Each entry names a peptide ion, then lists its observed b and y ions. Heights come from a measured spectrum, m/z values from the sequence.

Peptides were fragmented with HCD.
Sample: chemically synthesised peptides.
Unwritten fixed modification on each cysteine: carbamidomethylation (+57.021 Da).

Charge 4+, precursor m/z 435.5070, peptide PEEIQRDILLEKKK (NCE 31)
147.113,22 (y1)|202.155,6 (y3++)|227.103,16 (b2)|266.676,1 (y4++)|275.208,19 (y2)|323.218,9 (y5++)|356.145,9 (b3)|403.303,17 (y3)|434.712,100 (b7++)|461.961,3 (y11+++)
469.229,4 (b4)|491.254,52 (b8++)|493.816,1 (y8++)|504.975,7 (y12+++)|531.638,7 (b13+++)|532.345,28 (y4)|547.796,18 (b9++)|547.989,11 (y13+++)|571.866,2 (y9++)|604.338,4 (b10++)
635.896,7 (y10++)|645.429,28 (y5)|692.438,8 (y11++)|756.959,3 (y12++)|868.416,8 (b7)|981.500,8 (b8)|1094.584,3 (b9)

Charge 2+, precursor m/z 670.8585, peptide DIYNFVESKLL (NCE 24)
132.102,58 (y1)|229.118,93 (b2)|245.186,91 (y2)|373.281,28 (y3)|392.182,43 (b3)|460.313,51 (y4)|475.271,3 (y8++)|506.225,41 (b4)|548.769,96 (b9++)|556.803,75 (y9++)
589.356,72 (y5)|605.311,23 (b10++)|653.293,80 (b5)|688.424,100 (y6)|752.361,55 (b6)|835.492,61 (y7)|881.404,38 (b7)|949.535,75 (y8)|968.436,35 (b8)|1096.531,81 (b9)
1112.599,84 (y9)|1209.615,46 (b10)

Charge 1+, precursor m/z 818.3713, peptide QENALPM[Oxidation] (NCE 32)
166.053,6 (y1)|258.108,7 (b2)|263.106,100 (y2)|372.151,10 (b3)|376.190,8 (y3)|443.188,39 (b4)|556.273,13 (b5)

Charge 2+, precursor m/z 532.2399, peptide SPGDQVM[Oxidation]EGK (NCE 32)
147.113,3 (y1)|185.092,23 (b2)|204.134,14 (y2)|242.114,6 (b3)|333.177,7 (y3)|357.140,10 (b4)|480.212,21 (y4)|488.724,100 (y9++)|579.281,11 (y5)|584.267,3 (b6)
707.339,7 (y6)|822.366,11 (y7)|879.388,45 (y8)

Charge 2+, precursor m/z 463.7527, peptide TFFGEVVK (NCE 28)
147.113,9 (y1)|246.181,7 (y2)|249.123,20 (b2)|339.695,1 (y6++)|345.250,2 (y3)|413.229,2 (y7++)|474.292,1 (y4)|531.314,18 (y5)|678.382,100 (y6)|825.451,10 (y7)

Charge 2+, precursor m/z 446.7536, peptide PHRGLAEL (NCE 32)
132.102,62 (y1)|224.624,5 (b4++)|235.119,28 (b2)|261.145,4 (y2)|281.166,34 (b5++)|316.685,89 (b6++)|332.182,3 (y3)|381.206,99 (b7++)|391.220,13 (b3)|398.227,36 (y7++)
448.242,9 (b4)|561.326,43 (b5)|632.363,91 (b6)|658.388,48 (y6)|761.405,84 (b7)|795.447,100 (y7)

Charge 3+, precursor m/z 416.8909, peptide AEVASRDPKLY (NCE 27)
182.081,20 (y1)|201.087,86 (b2)|295.165,34 (y2)|300.155,4 (b3)|423.260,6 (y3)|439.740,10 (y7++)|475.259,46 (y8++)|520.313,75 (y4)|524.793,100 (y9++)|534.296,2 (b10++)
589.314,31 (y10++)|729.353,3 (b7)|878.473,8 (y7)|949.510,9 (y8)

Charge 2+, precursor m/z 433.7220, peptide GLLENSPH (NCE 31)
156.077,32 (y1)|171.113,27 (b2)|253.130,100 (y2)|284.197,7 (b3)|340.162,17 (y3)|348.669,8 (y6++)|454.204,43 (y4)|583.247,52 (y5)|696.331,48 (y6)

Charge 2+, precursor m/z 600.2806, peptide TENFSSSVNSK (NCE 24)
147.113,2 (y1)|231.098,76 (b2)|234.145,6 (y2)|345.140,29 (b3)|348.188,10 (y3)|428.214,1 (y8++)|447.256,5 (y4)|485.235,11 (y9++)|492.209,16 (b4)|534.288,10 (y5)
549.757,3 (y10++)|579.241,4 (b5)|621.320,26 (y6)|708.352,78 (y7)|855.421,36 (y8)|969.464,100 (y9)|1098.506,3 (y10)